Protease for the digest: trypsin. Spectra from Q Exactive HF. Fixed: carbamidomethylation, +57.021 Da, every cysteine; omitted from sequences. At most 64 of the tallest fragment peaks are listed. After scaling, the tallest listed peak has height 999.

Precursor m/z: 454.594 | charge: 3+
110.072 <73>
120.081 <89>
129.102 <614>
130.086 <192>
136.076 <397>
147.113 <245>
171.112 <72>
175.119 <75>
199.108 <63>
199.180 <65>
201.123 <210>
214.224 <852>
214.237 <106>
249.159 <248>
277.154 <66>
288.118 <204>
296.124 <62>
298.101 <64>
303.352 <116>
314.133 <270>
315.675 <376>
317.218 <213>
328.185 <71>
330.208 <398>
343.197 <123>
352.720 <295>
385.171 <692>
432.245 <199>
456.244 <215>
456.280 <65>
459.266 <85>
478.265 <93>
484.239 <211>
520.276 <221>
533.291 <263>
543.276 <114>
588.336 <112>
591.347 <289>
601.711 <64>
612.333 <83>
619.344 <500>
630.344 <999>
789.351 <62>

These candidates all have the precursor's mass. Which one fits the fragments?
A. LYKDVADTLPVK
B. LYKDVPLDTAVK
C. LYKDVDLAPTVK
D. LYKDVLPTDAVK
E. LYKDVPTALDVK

D; LYKDVLPTDAVK. b and y ions with a match: 4 for A, 6 for B, 4 for C, 9 for D and 4 for E.

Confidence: confident, 99%
Peak labels:
mz,ion
129.102,y1-H2O
130.086,y1-NH3
136.076,Y immonium
147.113,y1
171.112,internal-AV
199.108,internal-PT
249.159,a2
277.154,b2
288.118,internal-TDA
296.124,internal-PTD-H2O
314.133,internal-PTD
315.675,y6²⁺
317.218,y3
328.185,internal-DVL
343.197,internal-KDV
385.171,internal-PTDA
432.245,y4
456.280,internal-KDVL
484.239,internal-PTDAV
520.276,b4
533.291,y5
591.347,a5
612.333,y6-H2O
619.344,b5
630.344,y6